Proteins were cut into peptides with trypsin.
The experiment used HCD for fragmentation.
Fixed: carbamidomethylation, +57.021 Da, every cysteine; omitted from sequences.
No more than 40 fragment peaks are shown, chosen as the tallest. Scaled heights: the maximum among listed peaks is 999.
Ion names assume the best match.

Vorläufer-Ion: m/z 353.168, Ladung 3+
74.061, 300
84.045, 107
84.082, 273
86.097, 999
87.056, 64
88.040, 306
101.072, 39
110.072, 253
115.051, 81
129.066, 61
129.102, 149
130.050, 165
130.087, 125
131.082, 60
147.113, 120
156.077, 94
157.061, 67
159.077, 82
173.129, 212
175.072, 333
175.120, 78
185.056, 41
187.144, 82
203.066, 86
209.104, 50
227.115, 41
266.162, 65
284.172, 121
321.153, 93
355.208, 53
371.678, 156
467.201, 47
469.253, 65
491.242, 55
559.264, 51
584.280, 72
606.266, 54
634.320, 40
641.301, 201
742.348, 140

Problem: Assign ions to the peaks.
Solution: y1 +K 147.113; y1++ 74.061; y2 +H 284.172; y3 +A 355.208; y4 +N 469.253; y5 +D 584.280; y6 +G 641.301; y6++ 321.153; y7 +T 742.348; y7++ 371.678; b2 +DS 203.066; y1-H2O 129.102; y1-NH3 130.087; y2-H2O 266.162; b2-H2O 185.056; a1 88.040; a2 175.072; TG-CO internal 131.082; TG internal 159.077; AH internal 209.104; immonium K-NH3 84.082; immonium L/I 86.097; immonium N 87.056; immonium H 110.072

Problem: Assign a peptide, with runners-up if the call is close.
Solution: DSITGDNAHK (confidence 0.99)

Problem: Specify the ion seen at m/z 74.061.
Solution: At m/z 74.061: y1++, corresponding to the last residue (K), charge 2+.

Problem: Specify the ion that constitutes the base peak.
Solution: m/z 86.097: immonium L/I, the immonium ion of leucine or isoleucine.